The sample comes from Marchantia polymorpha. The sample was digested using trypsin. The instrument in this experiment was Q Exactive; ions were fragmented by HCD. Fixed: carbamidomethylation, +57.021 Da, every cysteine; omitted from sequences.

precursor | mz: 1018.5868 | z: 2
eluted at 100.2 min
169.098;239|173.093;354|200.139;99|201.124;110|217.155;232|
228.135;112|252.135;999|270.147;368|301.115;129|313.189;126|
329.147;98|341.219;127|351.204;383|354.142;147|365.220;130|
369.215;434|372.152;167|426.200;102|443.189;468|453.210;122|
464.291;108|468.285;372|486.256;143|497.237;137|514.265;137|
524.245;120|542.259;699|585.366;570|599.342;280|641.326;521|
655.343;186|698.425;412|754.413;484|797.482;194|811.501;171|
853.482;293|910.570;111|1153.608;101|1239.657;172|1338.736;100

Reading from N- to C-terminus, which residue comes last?
Valine (V)

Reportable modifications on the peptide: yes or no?
No reportable modification.

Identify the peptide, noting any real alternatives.
GGDAAAVVLVTDVAVLPATVVV
Conf.: 0.99

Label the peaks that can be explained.
217.155 = y2, 252.135 = int. PAT-18, 270.147 = int. PAT, 301.115 = b4, 313.189 = int. AAAV, 329.147 = int. DAAA, 341.219 = int. AAVV, 354.142 = b5-18, 369.215 = int. PATV, 372.152 = b5, 443.189 = b6, 468.285 = int. PATVV, 514.265 = a7, 524.245 = b7-18, 542.259 = b7, 585.366 = y6, 641.326 = b8, 754.413 = b9, 853.482 = b10, 1239.657 = b14, 1338.736 = b15